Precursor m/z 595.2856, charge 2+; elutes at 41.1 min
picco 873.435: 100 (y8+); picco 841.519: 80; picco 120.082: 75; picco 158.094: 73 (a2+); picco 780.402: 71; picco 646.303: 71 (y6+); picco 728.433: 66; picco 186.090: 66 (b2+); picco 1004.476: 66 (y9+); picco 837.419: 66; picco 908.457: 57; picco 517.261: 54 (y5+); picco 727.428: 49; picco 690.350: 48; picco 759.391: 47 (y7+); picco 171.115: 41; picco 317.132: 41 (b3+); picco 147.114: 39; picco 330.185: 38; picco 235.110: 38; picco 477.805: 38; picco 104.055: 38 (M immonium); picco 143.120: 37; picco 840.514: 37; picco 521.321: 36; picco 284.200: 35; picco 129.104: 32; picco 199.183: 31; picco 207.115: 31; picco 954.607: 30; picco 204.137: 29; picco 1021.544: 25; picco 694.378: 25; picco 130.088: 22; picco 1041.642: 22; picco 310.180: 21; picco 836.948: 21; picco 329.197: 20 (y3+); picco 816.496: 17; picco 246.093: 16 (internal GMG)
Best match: NAMNIEGMGPR
Estimated confidence: 99%
Lower-ranked matches: nothing close
PTMs: none; Intensity explained: 34%; Bond coverage: 6 of 10; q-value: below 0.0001; Organism: Leuconostoc gelidum; Precursor neutral mass: 1188.557 Da

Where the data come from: Sample details: material: bacterial cells; medium: meat simulation medium; time: exponential growth phase. The protease here was trypsin. Recorded with HCD fragmentation (instrument: Q Exactive HF-X).